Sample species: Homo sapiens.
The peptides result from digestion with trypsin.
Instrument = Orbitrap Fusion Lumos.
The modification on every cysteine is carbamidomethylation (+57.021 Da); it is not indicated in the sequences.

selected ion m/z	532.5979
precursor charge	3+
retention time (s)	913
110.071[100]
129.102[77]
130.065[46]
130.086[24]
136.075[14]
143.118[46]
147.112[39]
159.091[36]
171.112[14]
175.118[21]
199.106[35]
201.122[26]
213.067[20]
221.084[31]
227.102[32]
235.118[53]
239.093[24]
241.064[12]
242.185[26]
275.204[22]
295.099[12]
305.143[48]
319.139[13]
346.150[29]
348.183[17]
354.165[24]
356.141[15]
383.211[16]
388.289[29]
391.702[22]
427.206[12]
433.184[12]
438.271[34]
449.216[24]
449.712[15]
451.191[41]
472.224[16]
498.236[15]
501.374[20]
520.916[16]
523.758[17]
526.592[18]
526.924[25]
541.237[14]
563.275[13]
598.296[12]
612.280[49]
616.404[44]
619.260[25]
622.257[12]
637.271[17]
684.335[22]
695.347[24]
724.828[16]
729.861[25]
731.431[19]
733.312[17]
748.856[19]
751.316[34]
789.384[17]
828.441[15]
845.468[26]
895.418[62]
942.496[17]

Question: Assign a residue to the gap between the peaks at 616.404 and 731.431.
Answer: The residue matching the gap of 115.027 is aspartate (D), residue mass 115.027.

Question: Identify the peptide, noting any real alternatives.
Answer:
1. HPESWNNDDILKK | 99%

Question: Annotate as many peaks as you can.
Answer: imm H (110.071); y1-H2O (129.102); y1-NH3 (130.086); y1 (147.112); imm W (159.091); internal PE-CO (199.106); internal PE (227.102); b2 (235.118); internal LK (242.185); y2 (275.204); b5(2+) (319.139); b3-H2O (346.150); y3 (388.289); b7(2+) (433.184); b4 (451.191); y4 (501.374); p-H2O(3+) (526.592); p-NH3(3+) (526.924); y5 (616.404); b5-H2O (619.260); b5 (637.271); y12(2+) (729.861); y6 (731.431); b6 (751.316); y7-NH3 (828.441); y7 (845.468); y8-NH3 (942.496)